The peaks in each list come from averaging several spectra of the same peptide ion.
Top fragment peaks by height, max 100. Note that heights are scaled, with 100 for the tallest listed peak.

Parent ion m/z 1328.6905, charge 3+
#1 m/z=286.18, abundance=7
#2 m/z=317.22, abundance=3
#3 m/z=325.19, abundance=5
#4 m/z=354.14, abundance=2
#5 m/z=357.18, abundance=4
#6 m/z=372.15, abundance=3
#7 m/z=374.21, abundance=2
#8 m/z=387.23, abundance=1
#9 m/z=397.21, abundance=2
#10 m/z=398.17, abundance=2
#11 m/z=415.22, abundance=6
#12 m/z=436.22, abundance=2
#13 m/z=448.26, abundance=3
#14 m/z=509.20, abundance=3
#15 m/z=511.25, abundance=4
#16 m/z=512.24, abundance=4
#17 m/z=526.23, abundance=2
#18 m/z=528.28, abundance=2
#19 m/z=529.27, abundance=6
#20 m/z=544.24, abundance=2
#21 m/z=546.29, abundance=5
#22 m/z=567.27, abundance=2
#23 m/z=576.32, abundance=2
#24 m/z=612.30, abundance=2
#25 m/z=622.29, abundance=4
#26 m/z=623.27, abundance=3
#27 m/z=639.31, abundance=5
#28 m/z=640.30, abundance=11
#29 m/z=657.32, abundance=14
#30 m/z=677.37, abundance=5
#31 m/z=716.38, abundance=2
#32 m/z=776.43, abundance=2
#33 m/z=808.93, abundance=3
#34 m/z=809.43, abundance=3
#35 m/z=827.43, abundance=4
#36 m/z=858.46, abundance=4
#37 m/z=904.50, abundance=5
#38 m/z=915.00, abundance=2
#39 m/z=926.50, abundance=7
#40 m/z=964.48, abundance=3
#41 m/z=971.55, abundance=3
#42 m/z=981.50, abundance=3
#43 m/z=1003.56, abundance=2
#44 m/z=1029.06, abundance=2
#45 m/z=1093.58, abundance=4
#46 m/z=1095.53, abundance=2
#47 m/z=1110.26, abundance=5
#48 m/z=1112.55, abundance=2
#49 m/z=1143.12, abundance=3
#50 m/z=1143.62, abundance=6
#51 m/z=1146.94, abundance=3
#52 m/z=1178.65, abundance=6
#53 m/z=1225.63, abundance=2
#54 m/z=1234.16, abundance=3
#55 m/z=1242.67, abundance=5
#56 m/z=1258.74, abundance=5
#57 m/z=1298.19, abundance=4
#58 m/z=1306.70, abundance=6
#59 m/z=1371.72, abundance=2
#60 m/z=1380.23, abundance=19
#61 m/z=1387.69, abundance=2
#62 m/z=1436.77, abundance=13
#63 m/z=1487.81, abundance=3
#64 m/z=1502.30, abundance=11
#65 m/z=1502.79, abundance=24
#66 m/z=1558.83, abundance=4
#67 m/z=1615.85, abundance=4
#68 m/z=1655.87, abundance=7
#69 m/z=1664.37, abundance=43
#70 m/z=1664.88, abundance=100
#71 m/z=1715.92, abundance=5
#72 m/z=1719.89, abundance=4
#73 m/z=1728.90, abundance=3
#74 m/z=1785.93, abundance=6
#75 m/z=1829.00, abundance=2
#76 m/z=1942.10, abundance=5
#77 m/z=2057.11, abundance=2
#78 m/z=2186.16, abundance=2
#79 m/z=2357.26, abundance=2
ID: TALENQPNLMIFQQAVEDLIVENDRVVGAVTQMGLK
Match probability: 99%
Lower-ranked matches: n/a
Molecular formula: C173H287N47O56S2
Cleavages seen: 28 of 35
From protein: tRNA uridine 5-carboxymethylaminomethyl modification enzyme MnmG (mnmG, P0A6U3)
Species: Escherichia coli
Fragment ions: b3 at 286.18, y3 at 317.22, internal PNL at 325.19, internal ENQ-H2O at 354.14, internal LEN at 357.18, internal ENQ at 372.15, a4 at 387.23, b4-H2O at 397.21, b4 at 415.22, y4 at 448.26, b5-H2O at 511.25, b5-NH3 at 512.24, b5 at 529.27, y5 at 576.32, b6-H2O at 639.31, b6-NH3 at 640.30, b6 at 657.32, y6 at 677.37, internal PNLMIF at 716.38, y7 at 776.43, y15^2+ at 808.93, y15^2+ 13C at 809.43, y16^2+ at 858.46, y9 at 904.50, y17^2+ at 915.00, b9-NH3 at 964.48, y18^2+ at 971.55, b9 at 981.50, y10 at 1003.56, y19^2+ at 1029.06, y20^2+ at 1093.58, b10-NH3 at 1095.53, b10 at 1112.55, y21^2+ at 1143.12, y21^2+ 13C at 1143.62, y22^2+ at 1178.65, b11 at 1225.63, y23-NH3^2+ at 1234.16, y23^2+ at 1242.67, y12 at 1258.74, y24-NH3^2+ at 1298.19, y24^2+ at 1306.70, y25-NH3^2+ at 1371.72, y25^2+ at 1380.23, y26^2+ at 1436.77, y14 at 1487.81, y27^2+ at 1502.30, y27^2+ 13C at 1502.79, y28^2+ at 1558.83, y29^2+ at 1615.85, y30-NH3^2+ at 1655.87, y30^2+ at 1664.37, y30^2+ 13C at 1664.88, y16 at 1715.92, y31-NH3^2+ at 1719.89, y17 at 1829.00, y18 at 1942.10, y19 at 2057.11, y20 at 2186.16

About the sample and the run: The sample under study is from Escherichia coli. Which fragmentation method? HCD.